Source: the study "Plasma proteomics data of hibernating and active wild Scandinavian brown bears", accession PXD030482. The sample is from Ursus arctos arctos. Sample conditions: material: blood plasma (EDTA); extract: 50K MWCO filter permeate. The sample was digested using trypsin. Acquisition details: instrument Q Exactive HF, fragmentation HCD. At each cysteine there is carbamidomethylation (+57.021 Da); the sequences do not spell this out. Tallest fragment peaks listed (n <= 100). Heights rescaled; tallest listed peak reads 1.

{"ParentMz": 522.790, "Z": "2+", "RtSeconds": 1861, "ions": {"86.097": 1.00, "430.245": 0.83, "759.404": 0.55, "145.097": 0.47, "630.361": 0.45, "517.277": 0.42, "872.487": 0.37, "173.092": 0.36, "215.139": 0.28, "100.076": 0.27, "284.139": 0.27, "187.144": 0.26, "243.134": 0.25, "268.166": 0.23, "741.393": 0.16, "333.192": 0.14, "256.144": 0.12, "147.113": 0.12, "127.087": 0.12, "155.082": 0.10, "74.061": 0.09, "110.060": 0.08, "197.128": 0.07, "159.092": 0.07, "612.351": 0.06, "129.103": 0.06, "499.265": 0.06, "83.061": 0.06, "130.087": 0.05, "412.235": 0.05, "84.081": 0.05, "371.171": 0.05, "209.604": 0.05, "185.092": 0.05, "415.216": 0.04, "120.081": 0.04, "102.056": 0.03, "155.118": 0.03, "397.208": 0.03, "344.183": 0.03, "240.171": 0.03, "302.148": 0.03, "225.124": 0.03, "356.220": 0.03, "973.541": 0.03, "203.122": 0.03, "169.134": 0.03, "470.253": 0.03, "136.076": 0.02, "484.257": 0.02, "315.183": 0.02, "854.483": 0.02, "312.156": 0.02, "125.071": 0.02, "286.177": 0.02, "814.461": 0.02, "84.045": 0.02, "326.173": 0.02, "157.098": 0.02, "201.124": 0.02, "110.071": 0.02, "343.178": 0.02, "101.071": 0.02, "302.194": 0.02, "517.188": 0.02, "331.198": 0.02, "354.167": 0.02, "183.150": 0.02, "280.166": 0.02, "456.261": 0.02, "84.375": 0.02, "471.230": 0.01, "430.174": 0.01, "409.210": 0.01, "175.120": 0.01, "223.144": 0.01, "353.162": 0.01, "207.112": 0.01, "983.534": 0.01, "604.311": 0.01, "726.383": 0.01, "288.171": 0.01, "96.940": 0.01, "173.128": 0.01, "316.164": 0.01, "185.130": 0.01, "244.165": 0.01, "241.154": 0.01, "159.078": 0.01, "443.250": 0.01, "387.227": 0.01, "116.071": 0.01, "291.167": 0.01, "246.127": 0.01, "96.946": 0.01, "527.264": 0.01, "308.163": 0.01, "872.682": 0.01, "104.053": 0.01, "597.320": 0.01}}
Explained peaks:
ion	m/z
immonium L/I	86.10
y3	430.25
y6	759.40
a2	145.10
y5	630.36
y4	517.28
y7	872.49
b2	173.09
internal TL	215.14
internal PW	284.14
internal TL-CO	187.14
internal LE	243.13
b3-H2O	268.17
y6-H2O	741.39
y2	333.19
internal PW-CO	256.14
y1	147.11
b2-H2O	155.08
immonium T	74.06
internal TL-H2O	197.13
immonium W	159.09
y5-H2O	612.35
y1-H2O	129.10
y4-H2O	499.27
y1-NH3	130.09
y3-H2O	412.24
immonium K-NH3	84.08
internal SPW	371.17
internal SP	185.09
b4	415.22
immonium E	102.06
b4-H2O	397.21
internal TLE	344.18
internal LE-H2O	225.12
internal LEL	356.22
y8	973.54
internal LSPW	484.26
y2-H2O	315.18
y7-H2O	854.48
b3	286.18
immonium E-H2O	84.05
internal TLE-H2O	326.17
internal SP-CO	157.10
internal LS	201.12
internal SPW-H2O	353.16
internal LS-CO	173.13
y2-NH3	316.16
internal LELS	443.25
a4	387.23
b6-H2O	597.32
Best candidate: ATLELSPWK
Estimated probability: 99%
Mods: none
Chemical formula: C49H77N11O14
Calculated monoisotopic mass: 1043.5651 Da
Intensity explained: 85%
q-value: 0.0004
Neutral mass: 1043.565 Da
Residues the ladder does not order: none